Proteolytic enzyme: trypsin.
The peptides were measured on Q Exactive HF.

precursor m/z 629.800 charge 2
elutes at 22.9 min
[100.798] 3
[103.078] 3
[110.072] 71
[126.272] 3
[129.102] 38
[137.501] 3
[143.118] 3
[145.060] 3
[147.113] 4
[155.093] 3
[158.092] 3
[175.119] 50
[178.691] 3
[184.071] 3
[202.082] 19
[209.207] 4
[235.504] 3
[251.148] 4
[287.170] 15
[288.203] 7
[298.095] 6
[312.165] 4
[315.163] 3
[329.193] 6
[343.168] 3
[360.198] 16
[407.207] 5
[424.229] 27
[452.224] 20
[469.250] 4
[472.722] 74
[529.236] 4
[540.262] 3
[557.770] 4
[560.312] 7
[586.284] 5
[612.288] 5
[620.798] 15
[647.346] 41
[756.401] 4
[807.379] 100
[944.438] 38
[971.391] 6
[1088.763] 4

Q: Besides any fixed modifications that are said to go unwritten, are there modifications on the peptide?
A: Yes. Modification(s): carbamidomethylation on C6.

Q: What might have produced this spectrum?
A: SGGLHC[+57.0215]SSNAIR (almost certain)

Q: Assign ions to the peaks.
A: immonium H at 110.072 | b2+ at 145.060 | y1-NH3+ at 158.092 | y1+ at 175.119 | b3-H2O+ at 184.071 | b3+ at 202.082 | int(LH) at 251.148 | a4+ at 287.170 | y2+ at 288.203 | int(HC[+57.0215]) at 298.095 | b4+ at 315.163 | a5+ at 424.229 | b5+ at 452.224 | y8++ at 472.722 | y10++ at 557.770 | y5+ at 560.312 | y11++ at 586.284 | precursor-H2O++ at 620.798 | y6+ at 647.346 | y7+ at 807.379 | y8+ at 944.438 | b10+ at 971.391

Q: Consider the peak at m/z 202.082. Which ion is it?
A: The ion observed at m/z 202.082 is b3+. It represents the first 3 residues (SGG), charge 1+.

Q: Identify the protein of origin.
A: WASH complex subunit 4 (WASHC4, Q2M389), residues 931 to 942.

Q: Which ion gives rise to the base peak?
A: The identity of the m/z 807.379 peak is y7+: the last 7 residues (CSSNAIR), charge 1+.